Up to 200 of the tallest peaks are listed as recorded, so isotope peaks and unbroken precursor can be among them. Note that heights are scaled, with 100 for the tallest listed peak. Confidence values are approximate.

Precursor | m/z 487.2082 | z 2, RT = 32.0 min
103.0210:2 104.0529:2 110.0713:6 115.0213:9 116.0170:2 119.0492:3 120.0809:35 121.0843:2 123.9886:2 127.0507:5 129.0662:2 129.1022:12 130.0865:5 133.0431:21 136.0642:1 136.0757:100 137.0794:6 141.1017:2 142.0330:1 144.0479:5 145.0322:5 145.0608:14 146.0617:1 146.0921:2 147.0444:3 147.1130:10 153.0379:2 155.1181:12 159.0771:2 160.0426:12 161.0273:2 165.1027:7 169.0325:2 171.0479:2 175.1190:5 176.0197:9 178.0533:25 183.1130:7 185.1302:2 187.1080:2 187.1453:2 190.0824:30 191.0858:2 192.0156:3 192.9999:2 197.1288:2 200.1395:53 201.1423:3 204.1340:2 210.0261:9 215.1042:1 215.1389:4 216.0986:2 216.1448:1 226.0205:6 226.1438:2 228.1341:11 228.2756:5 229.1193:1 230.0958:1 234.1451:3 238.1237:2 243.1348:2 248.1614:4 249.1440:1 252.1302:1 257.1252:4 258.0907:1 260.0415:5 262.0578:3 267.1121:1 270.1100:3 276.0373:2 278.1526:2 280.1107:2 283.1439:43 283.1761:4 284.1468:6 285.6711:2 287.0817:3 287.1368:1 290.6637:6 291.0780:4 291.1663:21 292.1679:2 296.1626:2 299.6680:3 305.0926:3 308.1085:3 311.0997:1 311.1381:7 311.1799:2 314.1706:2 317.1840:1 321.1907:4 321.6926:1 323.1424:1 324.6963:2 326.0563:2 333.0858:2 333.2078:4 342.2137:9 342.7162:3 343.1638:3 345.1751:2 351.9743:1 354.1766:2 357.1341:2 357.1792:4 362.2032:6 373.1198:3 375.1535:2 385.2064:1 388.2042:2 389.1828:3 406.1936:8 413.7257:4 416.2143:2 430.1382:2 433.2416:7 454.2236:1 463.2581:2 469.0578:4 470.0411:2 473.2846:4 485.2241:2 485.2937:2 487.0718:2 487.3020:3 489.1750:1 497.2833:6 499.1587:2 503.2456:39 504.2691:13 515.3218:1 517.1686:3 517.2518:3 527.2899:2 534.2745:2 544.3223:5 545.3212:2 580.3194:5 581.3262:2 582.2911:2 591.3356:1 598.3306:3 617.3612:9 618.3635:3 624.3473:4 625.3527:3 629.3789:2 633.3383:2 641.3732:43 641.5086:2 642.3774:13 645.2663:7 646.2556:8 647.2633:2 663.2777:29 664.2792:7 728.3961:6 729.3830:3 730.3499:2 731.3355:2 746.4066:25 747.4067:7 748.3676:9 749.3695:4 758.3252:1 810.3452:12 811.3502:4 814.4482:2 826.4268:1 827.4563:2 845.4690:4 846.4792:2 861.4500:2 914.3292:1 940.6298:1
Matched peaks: 147.1130 is y1; 234.1451 is y2; 291.1663 is y3; 406.1936 is y4; 503.2456 is y5; 252.1302 is y5++; 663.2777 is y6; 810.3452 is y7; 311.1381 is b2; 129.1022 is y1-H2O; 130.0865 is y1-NH3; 645.2663 is y6-H2O; 646.2556 is y6-NH3; 283.1439 is a2; 270.1100 is PDG internal; 373.1198 is C[Carbamidomethyl]PD internal; 430.1382 is C[Carbamidomethyl]PDG internal; 120.0809 is imm(F); 133.0431 is imm(C(cam)); 136.0757 is imm(Y); 121.0843 is imm(F) 13C; 137.0794 is imm(Y) 13C; 284.1468 is a2 13C; 292.1679 is y3 13C; 647.2633 is y6-NH3 13C; 664.2792 is y6 13C; 811.3502 is y7 13C
Candidates, best first:
- YFC[Carbamidomethyl]PDGSK (0.99)
Mods: carbamidomethylation on C3; Chemical formula: C43H60N10O14S; Monoisotopic mass: 972.4011 Da; Precursor mass error: +0.7 ppm; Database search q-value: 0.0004; Observed mass: 972.402 Da; Residues the ladder does not order: none

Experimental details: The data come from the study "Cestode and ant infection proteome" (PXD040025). The sample was obtained from Temnothorax nylanderi. Cleaved with trypsin. Spectra from Q Exactive HF, fragmentation method HCD.